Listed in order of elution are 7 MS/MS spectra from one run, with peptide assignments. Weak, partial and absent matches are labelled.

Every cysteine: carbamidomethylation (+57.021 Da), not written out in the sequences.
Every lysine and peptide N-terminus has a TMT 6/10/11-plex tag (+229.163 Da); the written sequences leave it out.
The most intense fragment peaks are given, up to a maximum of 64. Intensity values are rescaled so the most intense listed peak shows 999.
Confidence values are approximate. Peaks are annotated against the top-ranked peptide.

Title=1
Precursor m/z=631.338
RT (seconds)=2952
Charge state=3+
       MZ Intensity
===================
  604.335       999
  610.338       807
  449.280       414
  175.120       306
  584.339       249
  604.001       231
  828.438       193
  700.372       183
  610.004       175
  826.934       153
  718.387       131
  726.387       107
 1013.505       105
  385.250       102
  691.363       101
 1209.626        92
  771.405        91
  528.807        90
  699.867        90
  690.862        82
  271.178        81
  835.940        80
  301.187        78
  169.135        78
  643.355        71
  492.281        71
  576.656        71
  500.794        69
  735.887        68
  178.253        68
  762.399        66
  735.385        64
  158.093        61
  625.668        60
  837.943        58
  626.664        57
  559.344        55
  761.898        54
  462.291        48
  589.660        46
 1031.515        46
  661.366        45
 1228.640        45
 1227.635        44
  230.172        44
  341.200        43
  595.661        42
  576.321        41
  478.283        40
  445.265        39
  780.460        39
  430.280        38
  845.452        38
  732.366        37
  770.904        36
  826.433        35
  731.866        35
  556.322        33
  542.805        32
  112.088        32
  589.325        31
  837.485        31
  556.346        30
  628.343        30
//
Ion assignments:
R-NH3 immonium 112.088
y1-NH3 158.093
y1 175.120
intact tag 230.172
y2-NH3 271.178
b4 2+ 301.187
b5-NH3 2+ 341.200
y4 430.280
b3 445.265
b8 2+ 492.281
b9 2+ 542.805
b4-NH3 584.339
precursor-NH3 3+ 625.668
y6-NH3 628.343
b12 2+ 731.866
b12 2+ M+1 732.366
b6-NH3 780.460
b7-NH3 837.485
Peptide candidates:
  GGTRPVGETM(+31.99)SQAAIR (tentative)

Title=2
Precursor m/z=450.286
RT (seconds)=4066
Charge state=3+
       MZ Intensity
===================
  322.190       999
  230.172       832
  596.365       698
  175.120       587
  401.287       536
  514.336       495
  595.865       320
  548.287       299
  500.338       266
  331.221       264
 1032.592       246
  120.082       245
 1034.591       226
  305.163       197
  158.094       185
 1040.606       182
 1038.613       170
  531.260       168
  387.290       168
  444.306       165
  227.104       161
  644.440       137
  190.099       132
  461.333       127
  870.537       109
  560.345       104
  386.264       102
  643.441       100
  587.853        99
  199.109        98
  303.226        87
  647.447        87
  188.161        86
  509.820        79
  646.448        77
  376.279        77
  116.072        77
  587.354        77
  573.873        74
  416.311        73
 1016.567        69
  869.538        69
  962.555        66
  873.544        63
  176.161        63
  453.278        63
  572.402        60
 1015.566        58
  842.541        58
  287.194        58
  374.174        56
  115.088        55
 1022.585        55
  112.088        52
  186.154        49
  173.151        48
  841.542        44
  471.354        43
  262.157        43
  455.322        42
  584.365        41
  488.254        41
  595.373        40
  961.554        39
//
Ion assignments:
R-NH3 immonium 112.088
F immonium 120.082
y1-NH3 158.094
y1 175.120
internal-PE-CO 199.109
internal-PE 227.104
intact tag 230.172
a1 303.226
y2-NH3 305.163
y2 322.190
b1 331.221
internal-PEF 374.174
b3 2+ 401.287
a2 416.311
b2 444.306
y5 2+ 453.278
internal-KP 455.322
internal-IK 471.354
y6 2+ 509.820
b5 2+ 514.336
y4-NH3 531.260
y4 548.287
internal-KPE 584.365
Peptide candidates:
  TIKPEFR (firm)
Modifications: only the fixed ones | Cleavage: one end was not made by the enzyme

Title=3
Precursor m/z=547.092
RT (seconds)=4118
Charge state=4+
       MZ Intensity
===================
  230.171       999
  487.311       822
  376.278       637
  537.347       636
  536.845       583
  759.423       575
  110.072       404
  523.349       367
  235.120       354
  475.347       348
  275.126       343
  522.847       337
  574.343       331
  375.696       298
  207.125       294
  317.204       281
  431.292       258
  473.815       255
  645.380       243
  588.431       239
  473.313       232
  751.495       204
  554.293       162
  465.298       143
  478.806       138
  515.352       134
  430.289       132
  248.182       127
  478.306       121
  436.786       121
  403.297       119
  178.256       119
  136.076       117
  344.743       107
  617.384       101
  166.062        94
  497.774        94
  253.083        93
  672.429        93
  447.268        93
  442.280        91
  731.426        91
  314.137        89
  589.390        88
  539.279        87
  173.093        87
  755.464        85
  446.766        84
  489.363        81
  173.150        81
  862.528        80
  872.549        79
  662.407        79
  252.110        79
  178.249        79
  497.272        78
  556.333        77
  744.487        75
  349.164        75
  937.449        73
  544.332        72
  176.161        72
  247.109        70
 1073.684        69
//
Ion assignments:
H immonium 110.072
Y immonium 136.076
intact tag 230.171
b2 2+ 344.743
y1 376.278
b4 2+ 436.786
y2 475.347
b5-H2O 2+ 478.306
b5-H2O 2+ M+1 478.806
b5 2+ 487.311
b6 2+ 536.845
b6 2+ M+1 537.347
y3 588.431
y4 751.495
y5-NH3 862.528
Peptide candidates:
  TKPSTVPHQYLVK (firm)
Modifications: only the fixed ones | Cleavage: one end was not made by the enzyme

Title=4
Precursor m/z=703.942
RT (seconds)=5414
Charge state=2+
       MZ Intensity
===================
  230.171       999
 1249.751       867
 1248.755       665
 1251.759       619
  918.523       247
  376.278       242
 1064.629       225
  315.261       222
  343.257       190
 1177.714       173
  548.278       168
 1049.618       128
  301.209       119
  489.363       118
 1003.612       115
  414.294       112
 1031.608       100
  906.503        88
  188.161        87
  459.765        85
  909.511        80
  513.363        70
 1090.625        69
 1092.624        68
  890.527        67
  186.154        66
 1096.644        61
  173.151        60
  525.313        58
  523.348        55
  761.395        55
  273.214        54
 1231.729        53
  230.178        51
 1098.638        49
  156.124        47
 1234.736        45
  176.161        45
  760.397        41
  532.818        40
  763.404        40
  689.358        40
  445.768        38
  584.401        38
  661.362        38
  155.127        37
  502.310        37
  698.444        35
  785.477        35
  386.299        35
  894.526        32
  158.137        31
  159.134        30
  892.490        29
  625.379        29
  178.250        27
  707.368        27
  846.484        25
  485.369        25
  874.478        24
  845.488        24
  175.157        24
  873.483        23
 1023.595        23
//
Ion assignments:
intact tag 230.171
a1 273.214
b1 301.209
y1 376.278
a2 386.299
b2 414.294
a3 485.369
b3 513.363
y2 523.348
b4 584.401
b5 698.444
b6 785.477
y6 894.526
b8 1031.608
Peptide candidates:
  ALVANSVFK (good)
Modifications: only the fixed ones

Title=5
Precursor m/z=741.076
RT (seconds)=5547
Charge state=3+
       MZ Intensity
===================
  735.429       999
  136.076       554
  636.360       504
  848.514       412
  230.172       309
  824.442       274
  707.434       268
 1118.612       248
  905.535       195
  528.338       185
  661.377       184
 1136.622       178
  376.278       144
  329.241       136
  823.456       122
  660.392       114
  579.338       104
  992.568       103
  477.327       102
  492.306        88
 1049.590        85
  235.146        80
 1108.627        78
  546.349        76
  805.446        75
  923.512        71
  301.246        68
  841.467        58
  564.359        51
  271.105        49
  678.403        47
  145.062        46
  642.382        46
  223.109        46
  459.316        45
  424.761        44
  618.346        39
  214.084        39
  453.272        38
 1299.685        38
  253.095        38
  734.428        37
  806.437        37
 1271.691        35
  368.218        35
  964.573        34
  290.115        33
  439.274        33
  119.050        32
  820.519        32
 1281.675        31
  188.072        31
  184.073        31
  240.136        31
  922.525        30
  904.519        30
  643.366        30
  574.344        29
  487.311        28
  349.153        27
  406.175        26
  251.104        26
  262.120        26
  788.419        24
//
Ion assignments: -
Peptide candidates: no peptide assigned

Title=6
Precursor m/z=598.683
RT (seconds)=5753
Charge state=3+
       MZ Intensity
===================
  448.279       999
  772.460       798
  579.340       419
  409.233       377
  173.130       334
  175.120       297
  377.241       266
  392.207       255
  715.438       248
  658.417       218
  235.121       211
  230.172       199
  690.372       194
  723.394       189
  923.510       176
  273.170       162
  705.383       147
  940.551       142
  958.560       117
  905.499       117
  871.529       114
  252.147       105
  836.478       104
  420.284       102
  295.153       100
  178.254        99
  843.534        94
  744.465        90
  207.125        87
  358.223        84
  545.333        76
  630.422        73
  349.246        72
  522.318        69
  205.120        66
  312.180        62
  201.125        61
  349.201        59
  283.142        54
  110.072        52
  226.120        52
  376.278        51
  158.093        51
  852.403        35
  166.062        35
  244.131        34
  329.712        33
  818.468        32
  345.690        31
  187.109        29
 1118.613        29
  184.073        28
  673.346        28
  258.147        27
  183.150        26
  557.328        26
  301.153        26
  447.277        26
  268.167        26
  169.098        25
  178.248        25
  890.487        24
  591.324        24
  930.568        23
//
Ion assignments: -
Peptide candidates: unidentified

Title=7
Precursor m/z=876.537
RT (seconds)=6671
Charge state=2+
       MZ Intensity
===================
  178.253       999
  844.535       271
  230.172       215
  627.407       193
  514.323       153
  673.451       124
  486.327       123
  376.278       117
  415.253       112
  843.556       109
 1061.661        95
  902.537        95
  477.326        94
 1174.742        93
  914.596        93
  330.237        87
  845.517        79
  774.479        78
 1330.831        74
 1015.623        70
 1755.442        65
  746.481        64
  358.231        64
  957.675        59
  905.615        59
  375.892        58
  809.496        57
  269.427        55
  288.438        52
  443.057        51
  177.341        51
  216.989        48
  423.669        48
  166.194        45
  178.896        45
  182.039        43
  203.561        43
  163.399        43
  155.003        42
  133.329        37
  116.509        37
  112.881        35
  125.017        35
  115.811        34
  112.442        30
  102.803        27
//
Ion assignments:
intact tag 230.172
a1 330.237
b1 358.231
y1 376.278
b2 415.253
y2 477.326
a3 486.327
b3 514.323
b4 627.407
y4-CH4SO 673.451
a5 746.481
b5 774.479
y6-CH4SO 843.556
precursor-CH4SO 2+ 844.535
b6 845.517
b7 902.537
y7-CH4SO 914.596
b8 1015.623
y8-CH4SO 1061.661
y9-CH4SO 1174.742
Peptide candidates:
  QGVLFAGLM(+15.99)LTK (firm)
Modifications: oxidation on M9 | Cleavage: one end was not made by the enzyme

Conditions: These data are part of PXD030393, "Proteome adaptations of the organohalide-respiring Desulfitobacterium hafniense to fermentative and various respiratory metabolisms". The sample under study is from Desulfitobacterium hafniense DCB-2. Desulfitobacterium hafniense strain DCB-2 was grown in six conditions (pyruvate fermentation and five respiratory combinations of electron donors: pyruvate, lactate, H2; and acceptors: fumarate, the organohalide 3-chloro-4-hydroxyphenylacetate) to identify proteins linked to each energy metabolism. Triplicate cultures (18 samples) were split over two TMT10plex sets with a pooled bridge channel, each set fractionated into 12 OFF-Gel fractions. The sample: strain: DCB-2; material: cells; extract: OFF-Gel peptide fraction; fraction: 12. Enzyme: trypsin. Peptides were fragmented with HCD and the spectra were recorded on Orbitrap Fusion Lumos.